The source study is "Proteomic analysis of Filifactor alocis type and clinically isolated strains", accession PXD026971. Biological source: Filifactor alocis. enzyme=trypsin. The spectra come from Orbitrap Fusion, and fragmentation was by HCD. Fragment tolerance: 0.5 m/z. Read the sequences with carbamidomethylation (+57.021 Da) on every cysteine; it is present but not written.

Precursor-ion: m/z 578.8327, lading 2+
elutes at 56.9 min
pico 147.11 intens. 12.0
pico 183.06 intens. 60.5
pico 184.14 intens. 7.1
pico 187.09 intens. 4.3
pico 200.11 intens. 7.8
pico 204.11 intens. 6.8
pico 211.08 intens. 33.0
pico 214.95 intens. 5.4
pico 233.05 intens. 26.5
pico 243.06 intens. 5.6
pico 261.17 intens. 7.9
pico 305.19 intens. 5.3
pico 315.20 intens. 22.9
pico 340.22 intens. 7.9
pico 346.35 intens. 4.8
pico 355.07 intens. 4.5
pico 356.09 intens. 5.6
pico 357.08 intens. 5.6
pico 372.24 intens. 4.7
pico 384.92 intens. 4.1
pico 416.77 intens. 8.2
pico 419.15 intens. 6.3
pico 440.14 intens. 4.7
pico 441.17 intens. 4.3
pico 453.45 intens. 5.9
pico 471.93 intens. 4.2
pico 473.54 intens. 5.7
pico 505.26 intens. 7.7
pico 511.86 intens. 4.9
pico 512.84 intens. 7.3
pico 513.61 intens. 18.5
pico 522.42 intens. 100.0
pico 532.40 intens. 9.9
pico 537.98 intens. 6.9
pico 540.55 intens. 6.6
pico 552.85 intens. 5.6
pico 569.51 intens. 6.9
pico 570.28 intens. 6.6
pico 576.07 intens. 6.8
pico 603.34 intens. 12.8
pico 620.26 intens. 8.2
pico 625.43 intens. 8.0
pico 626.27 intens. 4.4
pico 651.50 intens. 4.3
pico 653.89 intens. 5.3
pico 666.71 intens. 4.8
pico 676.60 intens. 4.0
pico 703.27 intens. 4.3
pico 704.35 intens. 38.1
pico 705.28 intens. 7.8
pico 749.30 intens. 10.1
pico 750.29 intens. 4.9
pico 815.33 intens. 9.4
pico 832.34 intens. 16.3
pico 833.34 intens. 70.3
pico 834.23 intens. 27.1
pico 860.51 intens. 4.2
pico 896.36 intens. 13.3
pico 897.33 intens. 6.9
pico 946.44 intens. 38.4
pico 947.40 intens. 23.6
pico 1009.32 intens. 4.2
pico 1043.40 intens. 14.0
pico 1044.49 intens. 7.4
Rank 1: LPIETALNTGK
Match probability: 0.99
Mods: none
Theoretical neutral mass: 1155.6499 Da
Explained intensity: 60%
Bonds covered: 10 of 10
Organism: Filifactor alocis
Identified fragments: [(522.42, "y10++"), (833.34, "y8"), (183.06, "a2"), (946.44, "y9"), (704.35, "y7"), (211.08, "b2"), (834.23, "y8 13C"), (947.40, "y9 13C"), (1043.40, "y10"), (603.34, "y6"), (147.11, "y1"), (532.40, "y5"), (815.33, "y8-H2O"), (625.43, "b6"), (705.28, "y7 13C"), (1044.49, "y10 13C"), (204.11, "y2"), (419.15, "y4"), (305.19, "y3"), (187.09, "y2-NH3")]